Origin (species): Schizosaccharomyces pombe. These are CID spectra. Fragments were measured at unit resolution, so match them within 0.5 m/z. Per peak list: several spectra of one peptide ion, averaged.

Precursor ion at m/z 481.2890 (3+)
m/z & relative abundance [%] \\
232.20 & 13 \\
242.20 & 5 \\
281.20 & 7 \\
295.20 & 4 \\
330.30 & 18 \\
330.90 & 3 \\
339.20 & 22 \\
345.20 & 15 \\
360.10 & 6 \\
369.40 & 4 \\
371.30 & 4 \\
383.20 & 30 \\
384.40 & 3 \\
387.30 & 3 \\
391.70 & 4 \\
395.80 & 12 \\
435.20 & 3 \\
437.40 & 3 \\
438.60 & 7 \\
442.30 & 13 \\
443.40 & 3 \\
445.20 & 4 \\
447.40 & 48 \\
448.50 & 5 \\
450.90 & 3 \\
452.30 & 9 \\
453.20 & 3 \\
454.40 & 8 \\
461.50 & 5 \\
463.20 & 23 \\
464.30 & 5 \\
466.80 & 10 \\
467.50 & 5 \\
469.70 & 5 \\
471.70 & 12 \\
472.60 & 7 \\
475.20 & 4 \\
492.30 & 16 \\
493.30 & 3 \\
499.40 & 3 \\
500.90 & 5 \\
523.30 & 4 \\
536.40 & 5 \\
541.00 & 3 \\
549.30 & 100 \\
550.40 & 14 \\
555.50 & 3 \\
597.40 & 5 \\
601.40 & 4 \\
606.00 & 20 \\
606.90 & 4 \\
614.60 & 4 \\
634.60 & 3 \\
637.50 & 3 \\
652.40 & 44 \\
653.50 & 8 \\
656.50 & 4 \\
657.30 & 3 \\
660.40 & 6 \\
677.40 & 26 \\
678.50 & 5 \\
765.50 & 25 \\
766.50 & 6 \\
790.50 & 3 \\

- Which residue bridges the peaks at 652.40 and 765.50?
  Gap: 113.10 | Match: leucine or isoleucine (L/I) | Residue mass: 113.08

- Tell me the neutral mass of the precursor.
  By the relation M = (m/z − 1.00728) × 3, M is 1440.845 Da.

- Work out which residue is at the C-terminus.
  R = arginine.

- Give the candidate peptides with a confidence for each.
  KLEAPLLQGFLGR - confident

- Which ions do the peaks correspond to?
  232.20: y2, 345.20: y3, 492.30: y4, 549.30: y5, 677.40: y6, 339.20: y6 2+, 790.50: y7, 395.80: y7 2+, 452.30: y8 2+, 500.90: y9 2+, 536.40: y10 2+, 242.20: b2, 371.30: b3, 442.30: b4, 652.40: b6, 765.50: b7, 383.20: b7 2+, 447.40: b8 2+, 606.00: b11 2+, 466.80: b9-H2O 2+, 443.40: b4 M+1, 493.30: y4 M+1, 550.40: y5 M+1, 653.50: b6 M+1, 678.50: y6 M+1, 766.50: b7 M+1

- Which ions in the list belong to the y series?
  y2, y3, y4, y5, y6, y7, y8, y9 and y10.

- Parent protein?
  S-methyl-5'-thioadenosine phosphorylase (SPAC16C9.02c, Q09816), residues 259 to 271.

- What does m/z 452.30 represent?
  m/z 452.30, ion y8 2+, the last 8 residues (LLQGFLGR), charge 2+.